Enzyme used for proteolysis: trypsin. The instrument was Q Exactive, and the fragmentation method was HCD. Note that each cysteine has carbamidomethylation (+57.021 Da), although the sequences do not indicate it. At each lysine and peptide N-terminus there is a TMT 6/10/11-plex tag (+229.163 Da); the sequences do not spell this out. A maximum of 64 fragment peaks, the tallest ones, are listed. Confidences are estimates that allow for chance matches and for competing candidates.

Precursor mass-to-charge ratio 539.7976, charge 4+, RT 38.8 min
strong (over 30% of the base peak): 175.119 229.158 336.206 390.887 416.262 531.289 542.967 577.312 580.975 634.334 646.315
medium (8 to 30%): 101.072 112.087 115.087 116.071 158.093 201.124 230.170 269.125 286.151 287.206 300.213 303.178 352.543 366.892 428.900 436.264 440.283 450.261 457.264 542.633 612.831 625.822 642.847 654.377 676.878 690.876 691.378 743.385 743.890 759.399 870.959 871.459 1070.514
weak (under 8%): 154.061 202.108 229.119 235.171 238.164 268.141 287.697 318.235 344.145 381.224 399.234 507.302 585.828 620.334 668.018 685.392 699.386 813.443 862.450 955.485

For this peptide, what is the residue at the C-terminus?
Arginine [R].

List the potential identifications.
ARVDVERDNLIDDLQR [99%]

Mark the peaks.
m/z 175.119: y1
m/z 303.178: y2
m/z 416.262: y3
m/z 531.289: y4
m/z 646.315: y5
m/z 759.399: y6
m/z 743.385: y12(2+)
m/z 229.158: b2(2+)
m/z 336.206: b4(2+)
m/z 450.261: b6(2+)
m/z 352.543: b7(3+)
m/z 585.828: b8(2+)
m/z 390.887: b8(3+)
m/z 642.847: b9(2+)
m/z 428.900: b9(3+)
m/z 699.386: b10(2+)
m/z 813.443: b12(2+)
m/z 542.633: b12(3+)
m/z 870.959: b13(2+)
m/z 580.975: b13(3+)
m/z 158.093: y1-NH3
m/z 286.151: y2-NH3
m/z 399.234: y3-NH3
m/z 440.283: b2-NH3
m/z 654.377: b4-NH3
m/z 577.312: b8-NH3(2+)
m/z 634.334: b9-NH3(2+)
m/z 690.876: b10-NH3(2+)
m/z 862.450: b13-NH3(2+)
m/z 201.124: int. VE-CO
m/z 229.119: int. VE
m/z 344.145: int. DVE
m/z 101.072: Imm-Q
m/z 112.087: Imm-R-NH3
m/z 230.170: intact tag
m/z 542.967: b12(3+) isotope
m/z 691.378: b10-NH3(2+) isotope
m/z 743.890: y12(2+) isotope
m/z 871.459: b13(2+) isotope

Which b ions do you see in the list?
b2, b4, b6, b7, b8, b9, b10, b12 and b13.